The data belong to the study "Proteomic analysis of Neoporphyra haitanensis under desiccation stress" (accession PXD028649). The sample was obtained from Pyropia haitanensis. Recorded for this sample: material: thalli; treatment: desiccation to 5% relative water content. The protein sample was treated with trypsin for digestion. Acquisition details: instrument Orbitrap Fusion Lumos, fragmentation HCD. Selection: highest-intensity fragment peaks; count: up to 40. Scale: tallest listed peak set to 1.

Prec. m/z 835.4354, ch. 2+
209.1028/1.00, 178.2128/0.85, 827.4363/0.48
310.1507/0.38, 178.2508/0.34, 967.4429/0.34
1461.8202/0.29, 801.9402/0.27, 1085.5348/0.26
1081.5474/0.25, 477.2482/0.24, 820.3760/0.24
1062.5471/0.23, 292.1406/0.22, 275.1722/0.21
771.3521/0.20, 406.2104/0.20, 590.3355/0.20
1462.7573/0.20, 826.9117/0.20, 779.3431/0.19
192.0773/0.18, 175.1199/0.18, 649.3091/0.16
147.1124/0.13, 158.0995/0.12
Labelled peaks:
| m/z | ion |
|---|---|
| 147.1124 | y1 |
| 275.1722 | y3 |
| 406.2104 | y4 |
| 477.2482 | y5 |
| 590.3355 | y6 |
| 209.1028 | b2 |
| 310.1507 | b3 |
| 967.4429 | b10 |
| 292.1406 | b3-H2O |
| 826.9117 | precursor-NH3(2+) |
Likeliest peptide: AHTLSAEGEALIAMAGK
How sure: 0.99
Other contenders: -
Modifications: none
Chemical formula: C71H120N20O24S
Monoisotopic mass: 1668.8505 Da
Bond coverage: 8 of 16
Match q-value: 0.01